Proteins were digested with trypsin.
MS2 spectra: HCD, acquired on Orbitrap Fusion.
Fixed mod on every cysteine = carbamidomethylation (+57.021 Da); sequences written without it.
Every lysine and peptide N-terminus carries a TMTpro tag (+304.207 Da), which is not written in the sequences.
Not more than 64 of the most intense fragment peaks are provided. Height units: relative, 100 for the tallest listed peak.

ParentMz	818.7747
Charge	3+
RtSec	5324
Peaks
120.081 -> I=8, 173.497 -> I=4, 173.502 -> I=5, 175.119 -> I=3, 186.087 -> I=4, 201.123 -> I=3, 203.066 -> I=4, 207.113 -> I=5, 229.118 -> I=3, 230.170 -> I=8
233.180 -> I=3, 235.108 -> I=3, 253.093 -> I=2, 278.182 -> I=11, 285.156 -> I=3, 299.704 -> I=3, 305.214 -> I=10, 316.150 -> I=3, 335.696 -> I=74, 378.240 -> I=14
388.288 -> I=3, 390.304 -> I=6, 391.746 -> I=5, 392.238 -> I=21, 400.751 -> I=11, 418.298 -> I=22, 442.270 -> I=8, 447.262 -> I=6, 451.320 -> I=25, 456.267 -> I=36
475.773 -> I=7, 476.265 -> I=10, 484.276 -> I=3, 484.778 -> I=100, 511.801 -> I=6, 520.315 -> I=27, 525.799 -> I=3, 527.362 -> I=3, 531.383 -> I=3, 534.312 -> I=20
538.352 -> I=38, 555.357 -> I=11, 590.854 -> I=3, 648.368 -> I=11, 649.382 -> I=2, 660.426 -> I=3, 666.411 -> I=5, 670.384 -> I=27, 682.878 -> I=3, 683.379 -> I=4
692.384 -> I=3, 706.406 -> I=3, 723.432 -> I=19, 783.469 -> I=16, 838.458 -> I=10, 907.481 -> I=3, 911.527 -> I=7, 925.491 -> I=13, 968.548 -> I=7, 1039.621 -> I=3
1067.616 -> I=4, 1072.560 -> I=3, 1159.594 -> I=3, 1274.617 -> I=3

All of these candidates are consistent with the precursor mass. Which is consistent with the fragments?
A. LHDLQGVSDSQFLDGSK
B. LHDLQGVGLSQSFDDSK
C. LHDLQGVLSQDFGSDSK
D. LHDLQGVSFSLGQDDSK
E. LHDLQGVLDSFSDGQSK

Choice E, LHDLQGVLDSFSDGQSK.

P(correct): 99%
Marked peaks:
b6++	484.78
b3++	335.70
y2	538.35
b5++	456.27
b3	670.38
y1	451.32
b1	418.30
b4++	392.24
b7++	534.31
y4	723.43
b4	783.47
y6	925.49
b2	555.36
b2++	278.18
b9++	648.37
tag ion	305.21
y5	838.46
b6-NH3++	476.27
imm(F)	120.08
b6-H2O++	475.77
b5	911.53
b6	968.55
a1	390.30
b5-H2O++	447.26
y3	666.41
int. SF-CO	207.11
int. QG	186.09
b7	1067.62
b10-H2O++ isotope	683.38
int. DS	203.07
y7	1072.56
b10-H2O++	682.88
y9	1274.62
a2	527.36
int. LDS	316.15
b8++	590.85
int. QGV	285.16
y4-NH3	706.41
int. SF	235.11
int. DL-CO	201.12
y8	1159.59
y6-H2O	907.48
b7-NH3++	525.80
int. DL	229.12
a7	1039.62
y3-NH3	649.38
int. HD	253.09